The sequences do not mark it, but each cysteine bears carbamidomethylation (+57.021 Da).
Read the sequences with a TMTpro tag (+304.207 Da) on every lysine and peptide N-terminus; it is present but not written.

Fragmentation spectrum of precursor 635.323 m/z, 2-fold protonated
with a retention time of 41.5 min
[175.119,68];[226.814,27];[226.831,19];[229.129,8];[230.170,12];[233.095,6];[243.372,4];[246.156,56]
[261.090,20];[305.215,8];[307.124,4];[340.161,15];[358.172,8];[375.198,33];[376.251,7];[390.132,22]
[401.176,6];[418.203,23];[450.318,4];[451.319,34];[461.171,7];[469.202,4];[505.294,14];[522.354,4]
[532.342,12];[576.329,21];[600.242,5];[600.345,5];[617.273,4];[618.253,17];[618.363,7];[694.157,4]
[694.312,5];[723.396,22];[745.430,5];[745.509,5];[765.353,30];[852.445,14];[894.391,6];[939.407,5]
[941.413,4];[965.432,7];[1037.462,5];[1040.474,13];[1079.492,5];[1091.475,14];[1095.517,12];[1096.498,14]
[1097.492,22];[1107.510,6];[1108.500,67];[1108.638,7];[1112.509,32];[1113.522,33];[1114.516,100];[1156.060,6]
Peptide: AQ(deam)AFEQDR
ID confidence: 0.99
Mods: deamidation on Q2 | Matched intensity: 25% | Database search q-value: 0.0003 | Stretches of unproven order: Q6-D7
Peak annotations:
  175.119 y1
  418.203 y3
  694.312 y5
  765.353 y6
  894.391 y7
  376.251 b1
  505.294 b2
  576.329 b3
  723.396 b4
  852.445 b5
  1095.517 b7
  401.176 y3-NH3
  305.215 cleaved tag

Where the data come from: Proteins were proteolysed with trypsin. Spectrometer: Orbitrap Fusion Lumos.